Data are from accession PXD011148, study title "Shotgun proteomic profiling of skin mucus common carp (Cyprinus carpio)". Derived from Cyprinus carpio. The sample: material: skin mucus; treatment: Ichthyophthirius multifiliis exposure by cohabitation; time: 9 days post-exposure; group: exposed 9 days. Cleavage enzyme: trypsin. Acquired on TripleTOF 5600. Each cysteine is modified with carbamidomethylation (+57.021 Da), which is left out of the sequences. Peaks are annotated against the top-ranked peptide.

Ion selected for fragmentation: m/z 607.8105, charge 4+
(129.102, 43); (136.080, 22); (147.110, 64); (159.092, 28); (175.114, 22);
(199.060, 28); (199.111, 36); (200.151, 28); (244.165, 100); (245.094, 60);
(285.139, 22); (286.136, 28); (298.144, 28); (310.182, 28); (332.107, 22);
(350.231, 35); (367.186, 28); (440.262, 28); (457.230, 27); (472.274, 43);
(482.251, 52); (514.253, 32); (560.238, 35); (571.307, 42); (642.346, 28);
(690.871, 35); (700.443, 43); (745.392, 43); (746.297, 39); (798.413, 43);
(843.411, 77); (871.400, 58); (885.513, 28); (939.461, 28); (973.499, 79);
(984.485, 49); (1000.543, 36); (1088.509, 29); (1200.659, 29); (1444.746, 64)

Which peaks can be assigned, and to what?
129.10 -> y1-H2O, 147.11 -> y1, 159.09 -> immonium W, 244.17 -> y2, 350.23 -> y6 2+, 472.27 -> y4, 482.25 -> y13 3+, 560.24 -> internal-PM(ox)SID, 571.31 -> y16 3+, 871.40 -> b7, 885.51 -> y8, 984.49 -> b8, 1000.54 -> y9, 1200.66 -> y11, 1444.75 -> y13

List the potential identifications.
* WKEWSPGLPM(ox)SIDADVKDLPK | high

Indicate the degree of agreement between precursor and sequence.
The error is -0.6 ppm relative to the theoretical m/z of 607.8109.

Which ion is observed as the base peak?
That's y2 at m/z 244.165, in other words the last 2 residues (PK), charge 1+.

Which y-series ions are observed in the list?
y1, y2, y4, y6, y8, y9, y11, y13 and y16.